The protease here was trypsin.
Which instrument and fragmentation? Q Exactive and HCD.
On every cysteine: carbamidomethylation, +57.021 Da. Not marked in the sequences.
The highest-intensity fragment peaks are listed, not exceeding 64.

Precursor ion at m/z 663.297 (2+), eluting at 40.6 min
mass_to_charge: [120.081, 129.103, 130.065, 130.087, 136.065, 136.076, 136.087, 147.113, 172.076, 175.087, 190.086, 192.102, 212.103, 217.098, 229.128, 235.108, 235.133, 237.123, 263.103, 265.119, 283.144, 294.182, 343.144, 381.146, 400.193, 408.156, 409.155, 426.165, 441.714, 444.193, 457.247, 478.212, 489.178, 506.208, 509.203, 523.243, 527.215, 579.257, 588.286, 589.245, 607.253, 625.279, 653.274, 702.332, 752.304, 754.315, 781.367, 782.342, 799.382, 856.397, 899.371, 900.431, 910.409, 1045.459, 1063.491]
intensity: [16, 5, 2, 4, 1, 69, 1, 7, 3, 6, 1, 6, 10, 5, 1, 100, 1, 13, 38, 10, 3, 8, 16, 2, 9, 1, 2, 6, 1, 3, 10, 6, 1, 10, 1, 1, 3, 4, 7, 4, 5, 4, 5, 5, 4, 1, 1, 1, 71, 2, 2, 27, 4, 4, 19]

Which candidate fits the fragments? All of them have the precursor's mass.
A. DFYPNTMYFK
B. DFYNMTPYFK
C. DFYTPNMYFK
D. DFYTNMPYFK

Choice C (DFYTPNMYFK). The matched b and y ions number 8 for A, 7 for B, 12 for C and 10 for D.

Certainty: confident, 99%
Fragment matches:
mz,ion
235.108,a2
799.382,y6
136.076,imm. Y
263.103,b2
900.431,y7
1063.491,y8
343.144,int(PNM)
120.081,imm. F
237.123,int(YT-CO)
457.247,y3
265.119,int(YT)
506.208,int(PNMY)
212.103,int(PN)
400.193,y6++
294.182,y2
588.286,y4
147.113,y1
426.165,b3
702.332,y5
129.103,y1-H2O
653.274,int(PNMYF)
130.087,y1-NH3
444.193,int(TPNM)
527.215,b4
409.155,int(NMY)
509.203,b4-H2O
523.243,y8-H2O++
441.714,y7-H2O++
408.156,b3-H2O